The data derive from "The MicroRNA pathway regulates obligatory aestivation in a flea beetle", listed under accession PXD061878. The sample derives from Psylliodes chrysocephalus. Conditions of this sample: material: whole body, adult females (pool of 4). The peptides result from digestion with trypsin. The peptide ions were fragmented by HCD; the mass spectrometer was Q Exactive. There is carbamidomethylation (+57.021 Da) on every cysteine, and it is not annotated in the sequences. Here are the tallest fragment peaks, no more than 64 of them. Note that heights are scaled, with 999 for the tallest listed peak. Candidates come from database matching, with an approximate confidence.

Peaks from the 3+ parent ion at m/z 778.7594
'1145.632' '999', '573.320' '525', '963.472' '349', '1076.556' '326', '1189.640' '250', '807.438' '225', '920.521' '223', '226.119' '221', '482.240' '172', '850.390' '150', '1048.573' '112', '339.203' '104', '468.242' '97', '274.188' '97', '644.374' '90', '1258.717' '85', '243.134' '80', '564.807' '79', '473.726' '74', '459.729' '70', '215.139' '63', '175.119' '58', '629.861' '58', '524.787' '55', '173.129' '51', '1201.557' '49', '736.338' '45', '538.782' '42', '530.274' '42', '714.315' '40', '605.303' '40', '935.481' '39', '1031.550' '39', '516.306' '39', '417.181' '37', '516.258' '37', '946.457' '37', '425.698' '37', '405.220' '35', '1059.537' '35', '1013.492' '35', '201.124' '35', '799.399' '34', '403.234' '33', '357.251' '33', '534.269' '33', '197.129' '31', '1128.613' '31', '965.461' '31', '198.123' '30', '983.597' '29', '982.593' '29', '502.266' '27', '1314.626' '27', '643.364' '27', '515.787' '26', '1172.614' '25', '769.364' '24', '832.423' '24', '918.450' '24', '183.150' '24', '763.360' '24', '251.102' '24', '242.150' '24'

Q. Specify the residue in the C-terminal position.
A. R, that is, arginine.

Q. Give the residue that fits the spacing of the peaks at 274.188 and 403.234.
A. The observed gap, 129.046, agrees with the residue mass of glutamate (E), 129.043.

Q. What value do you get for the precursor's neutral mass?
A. The calculation (m/z − 1.00728) × 3 returns 2333.256 Da.

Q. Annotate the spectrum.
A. 175.119 y1; 198.123 int. PQ-28; 215.139 int. LE-28; 226.119 int. PQ; 242.150 int. QL; 243.134 int. LE; 274.188 y2; 339.203 int. LPQ; 403.234 y3; 405.220 b4; 417.181 b8-17(2+); 425.698 b8(2+); 473.726 b9-17(2+); 482.240 b9(2+); 502.266 int. PQLY; 515.787 y8-18(2+); 516.258 b5-18; 530.274 b10-17(2+); 534.269 b5; 538.782 b10(2+); 564.807 y9-17(2+); 573.320 y9(2+); 605.303 b6; 629.861 y10(2+); 644.374 y5; 807.438 y6; 850.390 b8; 920.521 y7; 935.481 a9; 963.472 b9; 1031.550 y8-17; 1048.573 y8; 1059.537 b10-17; 1076.556 b10; 1128.613 y9-17; 1145.632 y9; 1172.614 b11-17; 1189.640 b11; 1258.717 y10

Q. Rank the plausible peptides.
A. GPLHEAMNLLLPQLYQLEVR
Reliability: 0.99

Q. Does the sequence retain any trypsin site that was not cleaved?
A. No missed cleavages.

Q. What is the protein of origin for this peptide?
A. Importin N-terminal domain-containing protein (PSYICH_LOCUS637, A0A9P0G7Q8), residues 168 to 187.

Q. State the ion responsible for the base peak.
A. The m/z 1145.632 peak is y9, meaning the last 9 residues (PQLYQLEVR), charge 1+.

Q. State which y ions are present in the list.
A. y1, y2, y3, y5, y6, y7, y8, y9 and y10.